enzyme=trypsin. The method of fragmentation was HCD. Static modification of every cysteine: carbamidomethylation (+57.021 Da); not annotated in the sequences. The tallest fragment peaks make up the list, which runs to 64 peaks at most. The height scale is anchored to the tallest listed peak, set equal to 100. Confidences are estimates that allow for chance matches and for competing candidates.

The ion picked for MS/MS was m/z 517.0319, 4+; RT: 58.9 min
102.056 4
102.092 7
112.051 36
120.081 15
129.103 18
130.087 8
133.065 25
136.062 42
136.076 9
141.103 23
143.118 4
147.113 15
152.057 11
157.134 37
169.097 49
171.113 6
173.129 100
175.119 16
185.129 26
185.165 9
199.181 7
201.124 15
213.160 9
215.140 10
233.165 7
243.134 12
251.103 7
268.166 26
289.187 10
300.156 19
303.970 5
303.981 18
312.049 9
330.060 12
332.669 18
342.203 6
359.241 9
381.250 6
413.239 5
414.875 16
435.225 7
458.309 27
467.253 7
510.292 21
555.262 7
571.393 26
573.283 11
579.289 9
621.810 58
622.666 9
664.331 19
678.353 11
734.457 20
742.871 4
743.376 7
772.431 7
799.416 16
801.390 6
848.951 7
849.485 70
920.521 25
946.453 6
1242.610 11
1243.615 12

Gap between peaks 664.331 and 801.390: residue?
The two peaks differ by 137.059; this matches histidine (H), residue mass 137.059.

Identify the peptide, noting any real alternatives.
SIPAVLEIPSKEHPYDAAK - secure, 99%

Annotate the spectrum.
102.056 = E immonium, 129.103 = y1-H2O, 130.087 = y1-NH3, 136.076 = Y immonium, 147.113 = y1, 173.129 = a2, 201.124 = b2, 268.166 = int. PAV, 289.187 = y3, 332.669 = y6²⁺, 342.203 = int. VLE, 381.250 = int. IPAV, 413.239 = int. AVLE, 414.875 = y11³⁺, 510.292 = int. PAVLE, 573.283 = y10²⁺, 579.289 = int. PSKEH, 621.810 = y11²⁺, 664.331 = y6, 678.353 = y12²⁺, 742.871 = y13²⁺, 799.416 = y14²⁺, 801.390 = y7, 848.951 = y15²⁺, 1242.610 = y11, 1243.615 = y11 isotope
Apparently also in the isolation window: LADYLVLAR (2+), giving 175.119 = y1, 185.129 = b2, 300.156 = b3, 359.241 = y3, 458.309 = y4, 571.393 = y5, 734.457 = y6, 849.485 = y7, 920.521 = y8